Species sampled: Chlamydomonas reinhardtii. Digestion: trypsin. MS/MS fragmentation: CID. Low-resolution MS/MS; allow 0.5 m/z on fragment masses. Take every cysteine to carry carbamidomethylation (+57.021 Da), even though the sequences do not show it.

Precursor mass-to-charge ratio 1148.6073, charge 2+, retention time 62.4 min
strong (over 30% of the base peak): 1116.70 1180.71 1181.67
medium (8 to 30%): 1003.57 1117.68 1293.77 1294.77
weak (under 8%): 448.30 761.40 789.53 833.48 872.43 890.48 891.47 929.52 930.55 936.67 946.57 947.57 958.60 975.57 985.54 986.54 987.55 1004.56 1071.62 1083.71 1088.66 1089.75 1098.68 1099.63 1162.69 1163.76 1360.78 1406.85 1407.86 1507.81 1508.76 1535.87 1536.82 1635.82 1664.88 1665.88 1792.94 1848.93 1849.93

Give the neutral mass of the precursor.
Using (m/z − 1.00728) × 2, the mass is 2295.200 Da.

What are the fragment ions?
448.30  y4
789.53  y7 +QNV
936.67  y8 +F
1180.71  y10 +PF
1293.77  y11 +I
1406.85  y12 +I
1535.87  y13 +E
1664.88  y14 +E
761.40  b6
890.48  b7 +E
1003.57  b8 +I
1116.70  b9 +I
1360.78  b11 +PF
1507.81  b12 +F
1848.93  b15 +QNV
1162.69  y10-H2O
872.43  b7-H2O
985.54  b8-H2O
1098.68  b9-H2O
975.57  a8
1088.66  a9
891.47  b7 M+1
1004.56  b8 M+1
1117.68  b9 M+1
1181.67  y10 M+1
1294.77  y11 M+1
1407.86  y12 M+1
1508.76  b12 M+1
1536.82  y13 M+1
1665.88  y14 M+1
1849.93  b15 M+1

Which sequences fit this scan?
GIFWQEEIIPFFQNVTLSK
Confidence: 99%